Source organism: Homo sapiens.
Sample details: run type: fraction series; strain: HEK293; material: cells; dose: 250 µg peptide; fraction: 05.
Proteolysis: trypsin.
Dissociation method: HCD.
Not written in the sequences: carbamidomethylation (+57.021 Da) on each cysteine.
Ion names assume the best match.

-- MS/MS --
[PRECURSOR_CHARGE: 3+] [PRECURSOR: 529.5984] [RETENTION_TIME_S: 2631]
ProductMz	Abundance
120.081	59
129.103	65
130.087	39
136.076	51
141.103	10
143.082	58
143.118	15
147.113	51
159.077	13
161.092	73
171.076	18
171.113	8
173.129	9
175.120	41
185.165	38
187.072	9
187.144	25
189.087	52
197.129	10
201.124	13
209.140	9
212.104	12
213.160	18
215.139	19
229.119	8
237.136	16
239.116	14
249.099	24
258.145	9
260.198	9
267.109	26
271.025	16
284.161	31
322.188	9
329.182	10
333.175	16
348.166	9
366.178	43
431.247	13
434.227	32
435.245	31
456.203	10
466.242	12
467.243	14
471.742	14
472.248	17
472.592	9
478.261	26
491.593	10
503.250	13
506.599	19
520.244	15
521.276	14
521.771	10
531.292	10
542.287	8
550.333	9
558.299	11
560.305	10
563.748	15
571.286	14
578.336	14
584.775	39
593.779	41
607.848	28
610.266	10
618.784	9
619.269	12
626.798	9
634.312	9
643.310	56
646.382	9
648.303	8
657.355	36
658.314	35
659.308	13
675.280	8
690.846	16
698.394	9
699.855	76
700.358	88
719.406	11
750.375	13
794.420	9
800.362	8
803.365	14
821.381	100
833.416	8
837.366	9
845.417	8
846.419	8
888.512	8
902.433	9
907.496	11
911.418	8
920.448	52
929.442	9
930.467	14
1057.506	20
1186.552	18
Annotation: 129.103: y1-18, 130.087: y1-17, 136.076: imm. Y, 147.113: y1, 159.077: internal TG, 161.092: a2, 171.076: b2-18, 185.165: internal LV-28, 187.072: internal GE, 187.144: internal TL-28, 189.087: b2, 197.129: internal TL-18, 201.124: internal VE-28, 209.140: internal HV-28, 213.160: internal LV, 215.139: internal TL, 229.119: internal VE, 237.136: internal HV, 239.116: internal HT, 249.099: internal EH-18, 258.145: y2-18, 267.109: internal EH, 284.161: b3-18, 333.175: y3, 348.166: internal VEH-18, 366.178: internal VEH, 434.227: y4, 571.286: y5, 584.775: y10-18^2+, 593.779: y10^2+, 634.312: y11-18^2+, 643.310: y11^2+, 658.314: y6, 690.846: y12-18^2+, 699.855: y12^2+, 700.358: y12^2+ 13C, 750.375: y13^2+, 803.365: y7-18, 821.381: y7, 902.433: y8-18, 920.448: y8, 1057.506: y9, 1186.552: y10
Candidates: {"STLVEHVYSHTGEK": 0.99}
Mods: none
Formula: C69H107N19O24
Monoisotopic mass: 1585.7736 Da
Precursor error: -0.2 ppm
Intensity explained: 62%
Species: Homo sapiens
Observed mass: 1585.773 Da